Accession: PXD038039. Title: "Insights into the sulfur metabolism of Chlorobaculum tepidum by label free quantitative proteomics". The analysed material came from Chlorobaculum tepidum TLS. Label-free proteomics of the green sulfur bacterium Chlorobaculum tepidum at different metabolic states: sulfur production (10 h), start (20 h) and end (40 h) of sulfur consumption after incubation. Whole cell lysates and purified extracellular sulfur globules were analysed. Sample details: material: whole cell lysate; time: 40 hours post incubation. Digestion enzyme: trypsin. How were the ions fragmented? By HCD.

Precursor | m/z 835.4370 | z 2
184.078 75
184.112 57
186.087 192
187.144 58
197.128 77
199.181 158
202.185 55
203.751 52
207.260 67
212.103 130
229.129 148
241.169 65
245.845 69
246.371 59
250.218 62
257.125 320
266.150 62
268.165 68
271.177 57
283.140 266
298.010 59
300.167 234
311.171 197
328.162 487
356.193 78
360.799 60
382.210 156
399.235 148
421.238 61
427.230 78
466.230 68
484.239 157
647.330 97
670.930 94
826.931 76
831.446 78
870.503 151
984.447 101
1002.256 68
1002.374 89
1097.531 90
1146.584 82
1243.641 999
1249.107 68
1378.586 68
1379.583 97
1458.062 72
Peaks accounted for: 647.330: y5, 831.446: y7 +AL, 1146.584: y10 +SVE, 1243.641: y11 +P, 186.087: b3 +AGG, 257.125: b4 +A, 328.162: b5 +A, 427.230: b6 +V, 229.129: a4, 300.167: a5, 399.235: a6, 826.931: p-NH3++, 268.165: internal AVP, 484.239: internal PSVEA
Candidates:
* AGGAAVPSVEALEEEIK 90%
Modified residues: none
Formula: C72H120N18O27
Calculated mass: 1668.8570 Da
Error: +1.4 ppm
Matched intensity: 52%
Bonds covered: 7 of 16
Source protein: Cytidylate kinase (cmk, Q8KFN6)
Position in protein: 169-185
Neutral mass: 1668.859 Da